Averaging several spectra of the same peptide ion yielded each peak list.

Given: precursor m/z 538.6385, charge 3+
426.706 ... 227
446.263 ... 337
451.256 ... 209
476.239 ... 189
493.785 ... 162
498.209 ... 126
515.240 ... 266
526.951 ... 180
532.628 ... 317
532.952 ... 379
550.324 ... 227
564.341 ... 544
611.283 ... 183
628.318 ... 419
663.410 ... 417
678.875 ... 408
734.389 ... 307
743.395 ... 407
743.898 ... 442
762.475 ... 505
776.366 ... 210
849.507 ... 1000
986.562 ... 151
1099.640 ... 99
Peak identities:
* 426.706 = b8++
* 451.256 = y3+
* 476.239 = b9++
* 493.785 = y8++
* 498.209 = b5-NH3+
* 515.240 = b5+
* 532.628 = p-H2O+++
* 532.952 = p-NH3+++
* 550.324 = y9++
* 564.341 = y4+
* 628.318 = b6+
* 663.410 = y5+
* 678.875 = y12++
* 734.389 = y13-H2O++
* 743.395 = y13++
* 743.898 = y13++ iso1
* 762.475 = y6+
* 849.507 = y7+
* 986.562 = y8+
* 1099.640 = y9+
Putative peptide: KEAADLHSVVLYLR, probability 0.99
Elemental formula: C73H120N20O21 | Share of listed intensity explained: 88% | Cleavages seen: 9 of 13 | Residues whose order the peaks leave open: A3-D5, Y12-R14

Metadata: Derived from Zea mays. Tandem mass spectra were obtained by CID.